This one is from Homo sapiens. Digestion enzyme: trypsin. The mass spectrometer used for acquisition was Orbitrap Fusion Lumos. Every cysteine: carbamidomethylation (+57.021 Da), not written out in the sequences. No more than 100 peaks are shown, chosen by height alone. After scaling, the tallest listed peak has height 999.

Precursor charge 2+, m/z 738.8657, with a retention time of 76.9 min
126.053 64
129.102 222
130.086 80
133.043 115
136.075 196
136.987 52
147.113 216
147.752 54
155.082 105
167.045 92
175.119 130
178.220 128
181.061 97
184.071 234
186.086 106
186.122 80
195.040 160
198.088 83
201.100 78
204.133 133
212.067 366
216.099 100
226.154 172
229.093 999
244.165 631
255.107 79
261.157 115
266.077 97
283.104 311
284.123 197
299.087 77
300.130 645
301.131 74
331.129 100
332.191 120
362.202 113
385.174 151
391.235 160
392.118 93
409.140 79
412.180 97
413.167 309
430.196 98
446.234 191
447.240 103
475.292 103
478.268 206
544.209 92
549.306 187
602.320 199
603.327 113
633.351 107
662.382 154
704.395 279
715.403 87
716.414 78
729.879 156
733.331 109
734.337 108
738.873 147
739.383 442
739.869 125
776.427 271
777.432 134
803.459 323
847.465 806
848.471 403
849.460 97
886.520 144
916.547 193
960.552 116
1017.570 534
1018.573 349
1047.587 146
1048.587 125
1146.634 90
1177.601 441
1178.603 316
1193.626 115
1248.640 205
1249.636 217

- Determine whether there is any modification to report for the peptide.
  No reportable modification.

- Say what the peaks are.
  147.11 is y1; 244.17 is y2; 391.24 is y3; 478.27 is y4; 549.31 is y5; 662.38 is y6; 776.43 is y7; 847.47 is y8; 960.55 is y9; 1017.57 is y10; 1177.60 is y11; 1248.64 is y12; 229.09 is b2; 300.13 is b3; 129.10 is y1-18; 130.09 is y1-17; 226.15 is y2-18; 212.07 is b2-17; 283.10 is b3-17; 201.10 is a2; 186.09 is int(NA); 133.04 is immonium C(cam); 301.13 is b3 13C; 777.43 is y7 13C; 848.47 is y8 13C; 1018.57 is y10 13C; 1178.60 is y11 13C; 1249.64 is y12 13C

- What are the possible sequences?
  NNACGIANLASFPK [almost certain]

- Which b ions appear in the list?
  b2 and b3.

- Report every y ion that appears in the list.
  y1, y2, y3, y4, y5, y6, y7, y8, y9, y10, y11 and y12.

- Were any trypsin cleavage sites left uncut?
  No missed sites.